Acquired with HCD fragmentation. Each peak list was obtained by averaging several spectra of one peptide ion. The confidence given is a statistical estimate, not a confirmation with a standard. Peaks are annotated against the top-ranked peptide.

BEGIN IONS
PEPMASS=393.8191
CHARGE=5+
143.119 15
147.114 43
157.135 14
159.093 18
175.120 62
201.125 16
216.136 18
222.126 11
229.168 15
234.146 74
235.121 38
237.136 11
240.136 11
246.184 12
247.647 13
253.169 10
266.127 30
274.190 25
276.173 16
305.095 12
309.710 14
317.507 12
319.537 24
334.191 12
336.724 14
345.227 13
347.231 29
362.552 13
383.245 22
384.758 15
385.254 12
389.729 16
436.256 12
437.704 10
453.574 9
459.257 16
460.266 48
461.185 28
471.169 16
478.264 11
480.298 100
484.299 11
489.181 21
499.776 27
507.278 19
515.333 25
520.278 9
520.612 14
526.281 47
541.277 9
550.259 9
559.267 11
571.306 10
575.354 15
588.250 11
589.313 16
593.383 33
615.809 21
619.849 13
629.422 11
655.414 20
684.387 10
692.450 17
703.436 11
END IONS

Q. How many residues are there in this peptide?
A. Number of residues: 19.

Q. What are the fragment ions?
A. y1 +K 147.11, y2 +S 234.15, y3 +I 347.23, y6 +KDI 703.44, y12²⁺ 619.85, y13³⁺ +H 459.26, y14³⁺ +G 478.26, y15³⁺ +S 507.28, y16³⁺ +G 526.28, b2 +FK 276.17, y2-H2O 216.14

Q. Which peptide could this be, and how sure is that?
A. FKLGSGHGGHNGLKDIISK
Conf.: 99%

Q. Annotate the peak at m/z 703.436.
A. The m/z 703.436 peak is y6, meaning the last 6 residues (KDIISK), charge 1+.

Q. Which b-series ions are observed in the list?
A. b2.